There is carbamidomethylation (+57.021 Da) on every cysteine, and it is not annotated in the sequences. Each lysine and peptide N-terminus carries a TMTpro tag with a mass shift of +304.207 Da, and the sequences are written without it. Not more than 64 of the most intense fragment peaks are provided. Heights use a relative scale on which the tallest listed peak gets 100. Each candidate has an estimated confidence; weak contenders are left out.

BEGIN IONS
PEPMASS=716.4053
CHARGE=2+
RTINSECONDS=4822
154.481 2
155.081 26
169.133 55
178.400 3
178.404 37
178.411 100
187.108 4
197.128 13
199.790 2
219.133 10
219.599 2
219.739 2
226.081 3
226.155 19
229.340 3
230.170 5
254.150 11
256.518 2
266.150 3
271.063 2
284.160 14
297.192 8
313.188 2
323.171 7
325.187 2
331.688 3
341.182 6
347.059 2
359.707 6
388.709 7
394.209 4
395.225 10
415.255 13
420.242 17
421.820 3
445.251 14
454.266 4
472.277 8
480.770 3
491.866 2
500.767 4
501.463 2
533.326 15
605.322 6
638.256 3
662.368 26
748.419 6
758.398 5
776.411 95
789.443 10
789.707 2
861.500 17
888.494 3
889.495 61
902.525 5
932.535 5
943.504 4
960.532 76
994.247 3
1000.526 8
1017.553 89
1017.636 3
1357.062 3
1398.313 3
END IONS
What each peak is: 219.133 y2, 415.255 y4, 472.277 y5, 420.242 b1, 533.326 b2, 662.368 b3, 776.411 b4, 889.495 b5, 960.532 b6, 1017.553 b7, 454.266 y5-H2O, 758.398 b4-H2O, 943.504 b6-NH3, 1000.526 b7-NH3, 748.419 a4, 861.500 a5, 932.535 a6, 155.081 internal-GP, 169.133 internal-PV-CO, 187.108 internal-VS, 197.128 internal-PV, 254.150 internal-GPV, 266.150 internal-PVS-H2O, 284.160 internal-PVS, 325.187 internal-AGPV, 341.182 internal-GPVS
Call: DLENLAGPVSL (confidence 99%)
Chemical formula: C57[13C]7H107N13[15N]2O21; Backbone bonds with an ion: 8 of 10; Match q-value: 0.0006; From protein: Lipopolysaccharide-responsive and beige-like anchor protein (LRBA, P50851); Location: 2070-2080; Species: Homo sapiens; Precursor neutral mass: 1430.796 Da; Stretches of unproven order: P8-V9, S10-L11

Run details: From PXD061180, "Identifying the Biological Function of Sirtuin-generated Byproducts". The origin of the sample is Homo sapiens. Recorded for this sample: strain: HCT116; material: cell lysate; extract: soluble fraction after 48-58 °C heat gradient; multiplexed treatments: water control, O-acetyl-ADP-ribose, ADP-ribose, nicotinamide, NAD, AMP (1 mM each). Protease: trypsin. The spectra come from Orbitrap Fusion Lumos, and fragmentation was by HCD.